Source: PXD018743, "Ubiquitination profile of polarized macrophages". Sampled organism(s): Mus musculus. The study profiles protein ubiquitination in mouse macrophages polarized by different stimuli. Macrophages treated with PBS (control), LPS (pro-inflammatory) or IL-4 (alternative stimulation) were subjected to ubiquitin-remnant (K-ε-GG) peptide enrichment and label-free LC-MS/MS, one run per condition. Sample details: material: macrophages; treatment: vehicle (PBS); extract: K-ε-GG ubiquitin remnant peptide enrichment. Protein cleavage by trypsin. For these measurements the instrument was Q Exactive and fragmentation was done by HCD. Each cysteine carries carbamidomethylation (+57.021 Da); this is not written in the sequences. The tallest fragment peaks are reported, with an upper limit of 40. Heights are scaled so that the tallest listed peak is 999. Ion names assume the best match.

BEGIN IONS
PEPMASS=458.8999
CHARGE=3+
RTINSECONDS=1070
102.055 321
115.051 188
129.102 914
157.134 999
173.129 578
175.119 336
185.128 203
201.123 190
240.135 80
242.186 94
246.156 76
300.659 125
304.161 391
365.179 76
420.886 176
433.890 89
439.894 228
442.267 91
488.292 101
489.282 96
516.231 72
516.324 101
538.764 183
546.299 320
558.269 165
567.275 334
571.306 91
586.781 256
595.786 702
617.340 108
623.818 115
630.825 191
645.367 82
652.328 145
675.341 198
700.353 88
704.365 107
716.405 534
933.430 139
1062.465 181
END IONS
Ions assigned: 175.119 y1 +R; 304.161 y2 +E; 546.299 y3 +K[GG]; 675.341 y4 +E; 933.430 y6 +EE; 1062.465 y7 +E; 595.786 y8++ +K; 652.328 y9++ +L; 185.128 b2 +AL; 442.267 b4 +KE; 571.306 b5 +E; 700.353 b6 +E; 586.781 y8-H2O++; 157.134 a2; 242.186 internal LK; 516.231 internal KEEE; 102.055 imm(E)
Rank 1: ALKEEEEK[GG]ER
Posterior probability: 0.99
PTMs: a diglycine remnant of ubiquitin on K8 | Molecular formula: C56H95N17O23 | Calculated monoisotopic mass: 1373.6787 Da | Explained intensity: 49% | Bonds covered: 9 of 9 | Organism: Mus musculus | Residues whose order the peaks leave open: none